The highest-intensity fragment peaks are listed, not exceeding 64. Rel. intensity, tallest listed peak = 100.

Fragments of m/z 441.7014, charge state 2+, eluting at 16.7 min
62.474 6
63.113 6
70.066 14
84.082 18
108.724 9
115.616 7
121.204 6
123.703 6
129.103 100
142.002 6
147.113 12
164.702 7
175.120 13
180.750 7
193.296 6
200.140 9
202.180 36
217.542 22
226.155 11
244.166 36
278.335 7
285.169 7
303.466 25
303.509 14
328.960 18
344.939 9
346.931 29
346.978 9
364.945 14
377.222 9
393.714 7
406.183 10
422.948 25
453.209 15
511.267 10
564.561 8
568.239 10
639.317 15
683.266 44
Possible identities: {"AKDDYDR": 0.98}
Modifications: none; Formula: C36H55N11O15; Precursor mass error: +0.4 ppm; Intensity explained: 19%; Cleavages seen: 5 of 6; Protein: High mobility group protein D (HmgD, Q05783); Location: 59-65; Species: Drosophila melanogaster; Neutral mass: 881.388 Da; Residues whose order the peaks leave open: Y5-D6
Fragment assignments:
* 683.266 = y(5)
* 84.082 = immonium K-NH3
* 453.209 = y(3)
* 175.120 = y(1)
* 406.183 = y(6)++
* 568.239 = y(4)
* 200.140 = b(2)

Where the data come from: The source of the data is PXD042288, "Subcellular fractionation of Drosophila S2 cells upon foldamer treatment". Sample source (organism): Drosophila melanogaster. The study examines how synthetic foldamers that mimic double-stranded DNA affect the chromatin-bound proteome, with a focus on interference with the origin recognition complex. Drosophila cells were grown with 10 µM foldamer or without foldamer for 48 h, then separated into subcellular fractions for proteomic comparison. Sample conditions: material: cultured cells; medium: Schneider's Drosophila medium; time: 48 h. The peptides come from proteins digested with trypsin. Precursors were fragmented using HCD; instrument: Q Exactive HF.